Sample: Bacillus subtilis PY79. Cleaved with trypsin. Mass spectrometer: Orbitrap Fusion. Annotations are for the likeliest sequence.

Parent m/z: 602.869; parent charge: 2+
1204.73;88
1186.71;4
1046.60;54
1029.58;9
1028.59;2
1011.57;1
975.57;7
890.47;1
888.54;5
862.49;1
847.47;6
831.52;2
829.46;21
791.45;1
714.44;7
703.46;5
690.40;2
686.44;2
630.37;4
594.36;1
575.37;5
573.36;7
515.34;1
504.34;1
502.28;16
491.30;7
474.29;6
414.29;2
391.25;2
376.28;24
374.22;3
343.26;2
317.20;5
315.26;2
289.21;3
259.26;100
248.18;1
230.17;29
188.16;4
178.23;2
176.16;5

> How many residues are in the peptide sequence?
Number of residues: 8.

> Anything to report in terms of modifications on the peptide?
Yes, the peptide has a TMT 6/10/11-plex tag on the N-terminus and a TMT 6/10/11-plex tag on K8.

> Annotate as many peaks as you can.
* 230.17 = cleaved tag
* 315.26 = a1
* 343.26 = b1
* 376.28 = y1
* 414.29 = b2
* 504.34 = y3
* 515.34 = b3
* 575.37 = y4
* 594.36 = p-NH3²⁺
* 630.37 = b4
* 690.40 = y5
* 791.45 = y6
* 829.46 = b7
* 862.49 = y7
* 1204.73 = p

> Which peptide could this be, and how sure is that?
(+229.16)-LATDAGAK(+229.16) (95%)
Another precursor seems to contribute: (+229.16)-SGQVLDK(+229.16), charge 2, m/z 602.87; its peaks: b2 374.22, y2 491.30, b3 502.28, y4 703.46, b5 714.44, y5 831.52, y6 888.54